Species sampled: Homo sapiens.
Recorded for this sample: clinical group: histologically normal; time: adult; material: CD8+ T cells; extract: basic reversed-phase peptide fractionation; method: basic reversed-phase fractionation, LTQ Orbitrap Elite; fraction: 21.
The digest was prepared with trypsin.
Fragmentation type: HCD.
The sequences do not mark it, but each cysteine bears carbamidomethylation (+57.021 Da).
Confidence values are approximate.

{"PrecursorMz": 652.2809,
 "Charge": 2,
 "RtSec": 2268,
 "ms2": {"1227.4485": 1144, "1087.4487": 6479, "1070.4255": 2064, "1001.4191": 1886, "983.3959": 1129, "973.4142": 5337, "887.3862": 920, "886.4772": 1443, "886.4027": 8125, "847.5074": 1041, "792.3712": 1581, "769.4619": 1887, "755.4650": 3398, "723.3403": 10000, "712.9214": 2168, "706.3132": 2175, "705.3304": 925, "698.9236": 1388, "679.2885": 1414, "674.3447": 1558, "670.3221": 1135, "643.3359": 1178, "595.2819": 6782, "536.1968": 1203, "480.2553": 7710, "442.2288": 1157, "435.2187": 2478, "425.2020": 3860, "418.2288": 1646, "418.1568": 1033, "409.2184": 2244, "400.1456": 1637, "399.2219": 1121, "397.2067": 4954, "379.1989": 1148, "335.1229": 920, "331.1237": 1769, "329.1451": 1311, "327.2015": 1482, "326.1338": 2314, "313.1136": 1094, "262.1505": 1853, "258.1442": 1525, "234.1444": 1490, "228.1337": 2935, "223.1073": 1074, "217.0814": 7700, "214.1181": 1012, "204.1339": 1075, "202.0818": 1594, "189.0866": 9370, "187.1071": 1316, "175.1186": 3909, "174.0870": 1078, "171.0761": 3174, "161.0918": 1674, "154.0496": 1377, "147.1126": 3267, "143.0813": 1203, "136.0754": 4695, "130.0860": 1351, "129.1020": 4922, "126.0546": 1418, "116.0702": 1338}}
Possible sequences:
1. SENSYQDAFSR (99%)
Modified residues: none
Calculated monoisotopic mass: 1302.5477 Da
Precursor mass error: -0.3 ppm
Protein match: Histone-lysine N-methyltransferase SETD1A (SETD1A, O15047)
Protein positions: 301-311
Species: Homo sapiens
Residues whose order the peaks leave open: S1-E2
Fragment assignments:
y6	723.3403
a2	189.0866
y7	886.4027
y4	480.2553
b2	217.0814
y5	595.2819
Imm-Y	136.0754
y1	175.1186
y3	409.2184
y6-NH3	706.3132
y2	262.1505
b3	331.1237
b4-H2O	400.1456
internal-NS	202.0818
b3-H2O	313.1136
internal-NS-CO	174.0870
b4	418.1568
y6-H2O	705.3304